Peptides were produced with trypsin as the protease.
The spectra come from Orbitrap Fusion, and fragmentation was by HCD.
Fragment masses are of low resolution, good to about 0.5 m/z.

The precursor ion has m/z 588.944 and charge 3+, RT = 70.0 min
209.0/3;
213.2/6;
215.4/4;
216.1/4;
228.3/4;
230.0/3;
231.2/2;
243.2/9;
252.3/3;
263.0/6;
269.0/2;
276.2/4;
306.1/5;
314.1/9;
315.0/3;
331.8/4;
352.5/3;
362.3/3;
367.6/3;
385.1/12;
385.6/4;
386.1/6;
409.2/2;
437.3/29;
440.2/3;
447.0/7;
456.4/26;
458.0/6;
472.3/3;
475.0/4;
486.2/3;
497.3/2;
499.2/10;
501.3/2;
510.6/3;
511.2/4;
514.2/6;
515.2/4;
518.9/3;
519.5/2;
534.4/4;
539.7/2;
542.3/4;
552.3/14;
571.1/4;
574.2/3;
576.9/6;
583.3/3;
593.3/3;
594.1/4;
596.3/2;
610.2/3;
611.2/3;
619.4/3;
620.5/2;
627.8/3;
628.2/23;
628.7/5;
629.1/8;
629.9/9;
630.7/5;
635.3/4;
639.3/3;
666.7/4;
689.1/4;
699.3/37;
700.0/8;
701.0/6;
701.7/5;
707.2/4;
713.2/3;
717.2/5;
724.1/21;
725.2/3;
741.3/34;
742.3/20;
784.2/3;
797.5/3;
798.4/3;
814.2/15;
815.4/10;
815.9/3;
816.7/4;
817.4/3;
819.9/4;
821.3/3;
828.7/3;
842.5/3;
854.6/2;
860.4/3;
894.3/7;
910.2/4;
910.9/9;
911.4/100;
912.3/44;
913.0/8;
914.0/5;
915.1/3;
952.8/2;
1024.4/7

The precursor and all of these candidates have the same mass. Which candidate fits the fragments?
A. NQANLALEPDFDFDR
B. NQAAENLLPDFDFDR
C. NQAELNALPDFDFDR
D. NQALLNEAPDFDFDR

Candidate B. Matched b and y ions per candidate: 12 for A, 15 for B, 12 for C and 10 for D.

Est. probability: 99%
Fragment annotation: 243.2: b2, 314.1: b3, 385.1: b4, 437.3: y3, 456.4: y7++, 514.2: b5, 552.3: y4, 628.2: b6, 699.3: y5, 741.3: b7, 742.3: b7 iso1, 814.2: y6, 815.4: y6 iso1, 911.4: y7, 912.3: y7 iso1, 1024.4: y8